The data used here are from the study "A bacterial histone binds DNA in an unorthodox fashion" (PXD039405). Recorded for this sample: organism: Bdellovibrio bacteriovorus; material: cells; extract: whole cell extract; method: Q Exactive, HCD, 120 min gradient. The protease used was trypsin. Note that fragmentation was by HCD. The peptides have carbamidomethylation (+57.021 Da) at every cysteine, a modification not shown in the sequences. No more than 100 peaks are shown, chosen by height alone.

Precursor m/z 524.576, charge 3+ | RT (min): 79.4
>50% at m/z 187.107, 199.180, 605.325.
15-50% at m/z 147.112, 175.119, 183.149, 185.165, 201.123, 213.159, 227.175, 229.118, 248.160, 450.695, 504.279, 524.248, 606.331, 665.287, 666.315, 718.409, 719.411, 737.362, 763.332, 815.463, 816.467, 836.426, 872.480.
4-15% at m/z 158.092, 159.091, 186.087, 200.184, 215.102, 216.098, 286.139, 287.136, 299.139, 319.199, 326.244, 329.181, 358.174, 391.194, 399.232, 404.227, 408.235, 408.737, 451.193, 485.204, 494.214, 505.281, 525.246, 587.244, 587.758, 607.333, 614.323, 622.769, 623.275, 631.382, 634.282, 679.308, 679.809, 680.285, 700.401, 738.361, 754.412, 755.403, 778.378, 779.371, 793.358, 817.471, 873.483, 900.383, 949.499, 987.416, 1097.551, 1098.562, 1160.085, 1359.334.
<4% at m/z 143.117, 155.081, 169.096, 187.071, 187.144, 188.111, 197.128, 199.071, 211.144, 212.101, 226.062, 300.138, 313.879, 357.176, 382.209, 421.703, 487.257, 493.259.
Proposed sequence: DVLAWSHEDESQR 99%
Modifications: none
Elemental formula: C66H98N20O25
Calculated monoisotopic mass: 1570.7012 Da
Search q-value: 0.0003
Protein match: histidine kinase (B9G79_05045, A0A1Z3N676)
Taxon: Bdellovibrio bacteriovorus
Neutral mass: 1570.706 Da
Identified fragments: 158.09 y1-NH3; 159.09 imm. W; 175.12 y1; 187.11 a2; 188.11 a2 M+1; 215.10 b2; 399.23 b4; 450.70 y7 2+; 451.19 y7 2+ M+1; 485.20 y8-H2O 2+; 494.21 y8 2+; 587.24 y9 2+; 622.77 y10 2+; 623.28 y10 2+ M+1; 634.28 y5; 679.31 y11 2+; 679.81 y11 2+ M+1; 763.33 y6; 900.38 y7; 987.42 y8